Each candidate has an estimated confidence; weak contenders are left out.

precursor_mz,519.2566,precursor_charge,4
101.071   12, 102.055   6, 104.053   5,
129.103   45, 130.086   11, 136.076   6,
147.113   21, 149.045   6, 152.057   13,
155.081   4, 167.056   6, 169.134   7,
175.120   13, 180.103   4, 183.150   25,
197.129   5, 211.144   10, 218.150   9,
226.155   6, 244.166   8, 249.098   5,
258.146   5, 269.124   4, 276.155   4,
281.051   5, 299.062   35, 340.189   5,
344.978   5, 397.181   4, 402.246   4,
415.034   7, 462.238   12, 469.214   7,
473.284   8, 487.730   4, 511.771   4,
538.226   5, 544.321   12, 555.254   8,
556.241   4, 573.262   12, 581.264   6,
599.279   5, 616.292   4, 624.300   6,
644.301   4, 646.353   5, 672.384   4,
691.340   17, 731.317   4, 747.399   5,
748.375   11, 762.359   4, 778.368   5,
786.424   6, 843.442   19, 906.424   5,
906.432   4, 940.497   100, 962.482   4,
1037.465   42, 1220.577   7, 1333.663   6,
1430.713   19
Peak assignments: {"y1": 147.113, "y2": 218.150, "y6": 646.353, "y7": 747.399, "y11": 1220.577, "y12": 1333.663, "y13": 1430.713, "b5": 573.262, "b6": 644.301, "y1-H2O": 129.103, "y1-NH3": 130.086, "b5-H2O": 555.254, "b5-NH3": 556.241, "immonium E": 102.055}
Best candidate: NKENSAPLEENTTGKNEAK
How sure: 0.99
Modifications: none; Formula: C84H140N26O35; Monoisotopic mass: 2072.9974 Da; Bonds covered: 8 of 18; Protein: Zinc finger protein 131 (ZNF131, P52739); Taxon: Homo sapiens

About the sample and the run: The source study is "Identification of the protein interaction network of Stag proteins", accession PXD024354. Sample from Homo sapiens. Sample details: strain: HCT116 RAD21-mAID-mClover OsTIR1; material: chromatin-bound protein immunoprecipitate. The proteins were cleaved with trypsin. Mass spectrometer: Q Exactive. Peaks come from MaxQuant's processed lists, in which most multiply charged fragments are given as 1+.